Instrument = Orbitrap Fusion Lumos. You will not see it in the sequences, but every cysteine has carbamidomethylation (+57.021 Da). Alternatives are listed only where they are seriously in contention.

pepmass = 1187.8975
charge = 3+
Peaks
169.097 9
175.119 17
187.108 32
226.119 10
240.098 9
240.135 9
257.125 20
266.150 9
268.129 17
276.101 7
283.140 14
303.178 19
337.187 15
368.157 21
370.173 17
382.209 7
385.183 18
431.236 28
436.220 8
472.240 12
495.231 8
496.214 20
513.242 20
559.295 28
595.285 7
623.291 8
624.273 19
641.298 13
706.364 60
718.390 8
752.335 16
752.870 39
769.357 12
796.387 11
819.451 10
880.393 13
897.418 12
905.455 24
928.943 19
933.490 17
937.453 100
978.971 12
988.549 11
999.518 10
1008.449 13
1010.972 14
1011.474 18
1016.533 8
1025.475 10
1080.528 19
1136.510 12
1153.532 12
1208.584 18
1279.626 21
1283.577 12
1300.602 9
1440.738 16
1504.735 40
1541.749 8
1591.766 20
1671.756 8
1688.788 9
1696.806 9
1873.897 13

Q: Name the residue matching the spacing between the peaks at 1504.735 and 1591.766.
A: The two peaks differ by 87.031; this matches serine (S), residue mass 87.032.

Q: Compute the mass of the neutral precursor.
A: 3560.671 Da, found by subtracting 1.00728 from the m/z and multiplying the difference by 3.

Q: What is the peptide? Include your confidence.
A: QQQQQQQQQFLQM[Oxidation]PGQSPQAQM[Oxidation]NIFQQQR 0.99

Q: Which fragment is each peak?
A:
y1	175.12
y2	303.18
y3	431.24
y4	559.30
y5	706.36
y6	819.45
y7	933.49
y8	1080.53
y9	1208.58
y10	1279.63
y12	1504.74
y12++	752.87
y13	1591.77
y13++	796.39
y16	1873.90
y16++	937.45
y17++	1010.97
b2	257.13
b3	385.18
b4	513.24
b5	641.30
b6	769.36
b7	897.42
b8	1025.48
b9	1153.53
b10	1300.60
b12	1541.75
b13	1688.79
y8-CH4SO	1016.53
y12-CH4SO	1440.74
y16-CH4SO++	905.46
y16-NH3++	928.94
y17-CH4SO++	978.97
b2-NH3	240.10
b3-NH3	368.16
b4-H2O	495.23
b4-NH3	496.21
b5-H2O	623.29
b5-NH3	624.27
b6-NH3	752.34
b7-NH3	880.39
b8-NH3	1008.45
b9-NH3	1136.51
b10-NH3	1283.58
b13-NH3	1671.76
internal PQ	226.12
internal QM[Oxidation]	276.10
internal PGQ	283.14
internal PGQS	370.17
internal PGQSPQ	595.29
y17++ M+1	1011.47

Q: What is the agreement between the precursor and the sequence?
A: Calculated m/z: 1187.8952; error: +1.9 ppm.

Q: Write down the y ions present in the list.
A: y1, y2, y3, y4, y5, y6, y7, y8, y9, y10, y12, y13, y16 and y17.